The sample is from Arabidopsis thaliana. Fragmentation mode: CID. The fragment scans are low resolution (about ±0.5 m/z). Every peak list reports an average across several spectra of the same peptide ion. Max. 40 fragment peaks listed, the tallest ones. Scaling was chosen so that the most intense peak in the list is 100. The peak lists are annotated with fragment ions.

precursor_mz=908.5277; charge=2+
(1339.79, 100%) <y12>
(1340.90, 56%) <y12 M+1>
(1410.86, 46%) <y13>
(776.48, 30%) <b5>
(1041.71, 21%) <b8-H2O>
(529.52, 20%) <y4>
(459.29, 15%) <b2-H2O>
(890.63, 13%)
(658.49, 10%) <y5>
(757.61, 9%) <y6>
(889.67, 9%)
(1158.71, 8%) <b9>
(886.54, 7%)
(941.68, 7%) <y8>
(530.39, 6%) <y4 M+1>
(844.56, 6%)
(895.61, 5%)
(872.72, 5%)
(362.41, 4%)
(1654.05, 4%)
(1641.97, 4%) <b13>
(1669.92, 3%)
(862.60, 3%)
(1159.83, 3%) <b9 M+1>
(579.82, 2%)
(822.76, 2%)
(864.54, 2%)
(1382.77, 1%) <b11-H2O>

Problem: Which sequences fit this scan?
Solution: [iTRAQ8plex]-TAPSDVLAVELLQR - 99%

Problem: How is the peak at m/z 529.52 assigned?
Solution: What appears at m/z 529.52 is y4, namely the last 4 residues (LLQR), charge 1+.

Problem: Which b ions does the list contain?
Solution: b5, b9 and b13.